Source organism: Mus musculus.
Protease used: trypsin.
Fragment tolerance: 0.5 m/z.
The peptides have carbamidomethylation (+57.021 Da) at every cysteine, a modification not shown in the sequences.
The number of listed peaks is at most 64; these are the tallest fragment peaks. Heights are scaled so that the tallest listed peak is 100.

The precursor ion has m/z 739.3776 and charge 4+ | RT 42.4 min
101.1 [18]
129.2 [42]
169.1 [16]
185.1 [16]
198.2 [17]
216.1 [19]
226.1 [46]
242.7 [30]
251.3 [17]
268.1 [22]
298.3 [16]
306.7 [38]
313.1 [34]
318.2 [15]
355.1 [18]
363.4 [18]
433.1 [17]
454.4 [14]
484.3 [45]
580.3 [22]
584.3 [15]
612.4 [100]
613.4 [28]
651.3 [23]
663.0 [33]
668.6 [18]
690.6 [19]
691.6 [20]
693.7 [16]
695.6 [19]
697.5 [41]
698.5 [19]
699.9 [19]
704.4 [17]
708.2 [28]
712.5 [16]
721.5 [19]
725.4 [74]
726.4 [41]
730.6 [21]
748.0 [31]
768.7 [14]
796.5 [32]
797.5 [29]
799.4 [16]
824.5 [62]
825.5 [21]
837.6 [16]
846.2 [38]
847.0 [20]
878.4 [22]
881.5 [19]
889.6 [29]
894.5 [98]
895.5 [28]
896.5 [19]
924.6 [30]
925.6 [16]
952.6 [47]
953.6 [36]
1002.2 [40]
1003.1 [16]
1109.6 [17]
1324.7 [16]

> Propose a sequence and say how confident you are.
RQAQQIVQPQSPVAVSQSKPGCFDNGK
Certainty: 99%

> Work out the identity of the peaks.
129.2 is a1 or y1-H2O, 242.7 is b4^2, 268.1 is b2-NH3, 306.7 is b5^2, 318.2 is y3, 363.4 is b6^2, 433.1 is y4, 484.3 is b4, 580.3 is y5, 612.4 is b5, 613.4 is b5 iso1, 663.0 is y12^2, 668.6 is y19^3, 697.5 is a6, 712.5 is y13^2, 725.4 is b6, 726.4 is b6 iso1, 748.0 is y14^2, 824.5 is b7, 825.5 is b7 iso1, 846.2 is y16^2, 889.6 is y17^2, 894.5 is y8, 895.5 is y8 iso1, 924.6 is a8, 952.6 is b8, 1002.2 is y19^2, 1109.6 is y10, 1324.7 is y12